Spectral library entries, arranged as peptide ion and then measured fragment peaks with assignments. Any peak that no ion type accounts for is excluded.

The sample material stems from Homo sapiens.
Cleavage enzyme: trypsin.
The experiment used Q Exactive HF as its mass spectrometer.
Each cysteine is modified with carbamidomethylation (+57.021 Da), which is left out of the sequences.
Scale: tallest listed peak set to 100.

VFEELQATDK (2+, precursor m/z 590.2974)
147.112;25 <y1+>
219.149;100 <a2+>
247.144;29 <b2+>
262.141;11 <y2+>
363.187;25 <y3+>
434.226;32 <y4+>
545.256;12 <y5-NH3+>
562.282;22 <y5+>
675.368;30 <y6+>
786.403;12 <y7-H2O+>
804.412;42 <y7+>
915.441;21 <y8-H2O+>
933.454;84 <y8+>
1080.523;30 <y9+>
ID confidence: confident